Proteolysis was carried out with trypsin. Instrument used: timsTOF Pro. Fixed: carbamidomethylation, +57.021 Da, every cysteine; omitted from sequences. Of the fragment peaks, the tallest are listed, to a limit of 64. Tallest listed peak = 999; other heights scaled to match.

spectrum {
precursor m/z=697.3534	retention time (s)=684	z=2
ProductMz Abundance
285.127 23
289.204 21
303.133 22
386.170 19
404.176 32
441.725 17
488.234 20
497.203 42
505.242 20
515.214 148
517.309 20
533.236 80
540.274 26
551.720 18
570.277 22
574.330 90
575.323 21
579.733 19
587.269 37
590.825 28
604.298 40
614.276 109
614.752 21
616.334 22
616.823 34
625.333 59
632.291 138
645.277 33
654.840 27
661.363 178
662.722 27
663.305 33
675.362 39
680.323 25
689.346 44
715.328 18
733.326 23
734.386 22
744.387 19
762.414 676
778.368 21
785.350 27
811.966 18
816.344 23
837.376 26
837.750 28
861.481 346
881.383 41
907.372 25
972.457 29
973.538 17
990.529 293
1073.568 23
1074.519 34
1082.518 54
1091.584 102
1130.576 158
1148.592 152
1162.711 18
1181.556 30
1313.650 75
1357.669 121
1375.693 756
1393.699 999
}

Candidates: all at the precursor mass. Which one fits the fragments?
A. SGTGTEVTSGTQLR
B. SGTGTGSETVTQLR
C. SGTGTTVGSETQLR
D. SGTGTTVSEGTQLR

The answer is SGTGTEVTSGTQLR, option A.

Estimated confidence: 0.99
Fragment ions: 303.133 (b(4)+), 386.170 (b(5)-H2O+), 404.176 (b(5)+), 515.214 (b(6)-H2O+), 517.309 (y(4)+), 574.330 (y(5)+), 604.298 (a(7)+), 614.276 (b(7)-H2O+), 625.333 (y(12)++), 632.291 (b(7)+), 661.363 (y(6)+), 715.328 (b(8)-H2O+), 733.326 (b(8)+), 744.387 (y(7)-H2O+), 762.414 (y(7)+), 861.481 (y(8)+), 990.529 (y(9)+), 1073.568 (y(10)-H2O+), 1091.584 (y(10)+), 1130.576 (y(11)-H2O+), 1148.592 (y(11)+), 1393.699 (precursor+)